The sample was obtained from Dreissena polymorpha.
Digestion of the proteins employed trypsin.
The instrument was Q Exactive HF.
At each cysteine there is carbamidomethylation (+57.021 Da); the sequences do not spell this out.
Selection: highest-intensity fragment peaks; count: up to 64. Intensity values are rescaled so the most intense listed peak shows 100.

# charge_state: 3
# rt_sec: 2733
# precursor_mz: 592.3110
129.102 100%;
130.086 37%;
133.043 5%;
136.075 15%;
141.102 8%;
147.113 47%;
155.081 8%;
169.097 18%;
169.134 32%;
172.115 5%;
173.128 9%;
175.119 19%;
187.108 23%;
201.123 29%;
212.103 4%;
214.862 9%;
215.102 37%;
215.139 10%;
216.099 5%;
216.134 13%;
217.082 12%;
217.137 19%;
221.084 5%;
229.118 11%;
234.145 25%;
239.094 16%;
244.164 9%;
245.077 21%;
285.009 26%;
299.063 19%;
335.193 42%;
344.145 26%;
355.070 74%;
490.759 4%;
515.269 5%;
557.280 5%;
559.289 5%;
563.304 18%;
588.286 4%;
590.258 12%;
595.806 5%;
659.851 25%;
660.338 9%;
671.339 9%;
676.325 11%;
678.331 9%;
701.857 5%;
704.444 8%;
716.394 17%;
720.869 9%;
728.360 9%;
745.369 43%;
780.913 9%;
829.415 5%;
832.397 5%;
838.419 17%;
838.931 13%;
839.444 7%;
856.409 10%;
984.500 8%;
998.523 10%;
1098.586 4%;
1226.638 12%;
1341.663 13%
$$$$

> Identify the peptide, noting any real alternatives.
VDELKQRLDDLDTSK
Certainty: 0.99

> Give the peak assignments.
147.113 y1 | 234.145 y2 | 335.193 y3 | 563.304 y5 | 678.331 y6 | 595.806 y10^2+ | 659.851 y11^2+ | 716.394 y12^2+ | 780.913 y13^2+ | 559.289 y14^3+ | 215.102 b2 | 344.145 b3 | 720.869 b12^2+ | 129.102 y1-18 | 130.086 y1-17 | 216.134 y2-18 | 829.415 y14-18^2+ | 187.108 a2